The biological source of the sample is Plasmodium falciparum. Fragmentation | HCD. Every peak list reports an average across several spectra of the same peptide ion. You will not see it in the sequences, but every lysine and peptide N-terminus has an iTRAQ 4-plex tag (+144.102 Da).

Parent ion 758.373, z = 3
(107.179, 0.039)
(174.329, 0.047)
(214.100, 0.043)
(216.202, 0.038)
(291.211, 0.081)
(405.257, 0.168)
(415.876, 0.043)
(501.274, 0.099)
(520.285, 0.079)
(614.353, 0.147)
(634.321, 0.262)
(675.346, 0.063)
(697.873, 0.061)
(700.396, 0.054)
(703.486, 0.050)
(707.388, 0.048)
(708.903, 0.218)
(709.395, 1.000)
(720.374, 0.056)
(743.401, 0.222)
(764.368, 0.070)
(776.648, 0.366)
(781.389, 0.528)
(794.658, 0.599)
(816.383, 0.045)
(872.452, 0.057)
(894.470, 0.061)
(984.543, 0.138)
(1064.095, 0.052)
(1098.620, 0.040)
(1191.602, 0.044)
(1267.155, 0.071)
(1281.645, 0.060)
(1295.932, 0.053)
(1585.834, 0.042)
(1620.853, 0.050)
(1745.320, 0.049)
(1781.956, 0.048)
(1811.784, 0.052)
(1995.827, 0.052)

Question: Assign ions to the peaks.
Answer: 291.211 = y1; 405.257 = y2; 520.285 = y3; 634.321 = y4; 781.389 = y5; 894.470 = y6; 501.274 = b3; 614.353 = b4; 743.401 = b5; 984.543 = b7; 764.368 = y5-NH3; 1191.602 = y9-H3PO4; 1281.645 = b10-H3PO4

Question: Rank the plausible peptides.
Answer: {"INELEQLNS[Phospho]NIFNDNK": "confident"}

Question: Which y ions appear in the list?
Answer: y1, y2, y3, y4, y5 and y6.

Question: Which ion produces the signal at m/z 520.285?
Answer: The identity of the m/z 520.285 peak is y3: the last 3 residues (DNK), charge 1+.

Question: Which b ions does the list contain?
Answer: b3, b4, b5 and b7.